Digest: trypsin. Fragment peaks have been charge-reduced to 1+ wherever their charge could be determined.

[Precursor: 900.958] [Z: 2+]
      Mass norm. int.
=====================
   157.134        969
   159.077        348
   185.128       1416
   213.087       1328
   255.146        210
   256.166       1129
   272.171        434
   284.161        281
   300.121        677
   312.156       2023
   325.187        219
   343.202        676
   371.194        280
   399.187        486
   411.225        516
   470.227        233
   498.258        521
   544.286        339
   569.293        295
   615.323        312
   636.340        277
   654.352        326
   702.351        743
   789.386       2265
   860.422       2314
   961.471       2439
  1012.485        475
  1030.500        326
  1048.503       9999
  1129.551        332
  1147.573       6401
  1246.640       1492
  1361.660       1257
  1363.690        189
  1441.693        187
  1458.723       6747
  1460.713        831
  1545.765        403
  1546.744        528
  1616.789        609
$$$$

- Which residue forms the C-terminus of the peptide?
  Arginine, R.

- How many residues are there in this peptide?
  19 residues.

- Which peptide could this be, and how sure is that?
  ALASPDVVSTASSASNAPR, 0.99

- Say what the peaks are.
  y(2) 272.171; y(5) 544.286; y(6) 615.323; y(7) 702.351; y(8) 789.386; y(9) 860.422; y(10) 961.471; y(11) 1048.503; y(12) 1147.573; y(13) 1246.640; y(14) 1361.660; y(16) 1545.765; y(17) 1616.789; b(2) 185.128; b(3) 256.166; b(4) 343.202; b(7) 654.352; b(16) 1458.723; y(2)-NH3 255.146; y(11)-H2O 1030.500; y(12)-H2O 1129.551; b(4)-H2O 325.187; b(7)-H2O 636.340; b(16)-NH3 1441.693; a(2) 157.134; internal-AS 159.077; internal-PD 213.087; internal-SPD 300.121; internal-PDV 312.156; internal-SPDV 399.187; internal-PDVV 411.225; internal-PDVVS 498.258

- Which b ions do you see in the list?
  b2, b3, b4, b7 and b16.

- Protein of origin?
  Proteasomal ubiquitin receptor ADRM1 homolog (LOC113501753, A0A7E5WDM3, Trichoplusia ni), residues 303 to 321.

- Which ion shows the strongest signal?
  Identity of m/z 1048.503: y(11) - the last 11 residues (STASSASNAPR), charge 1+.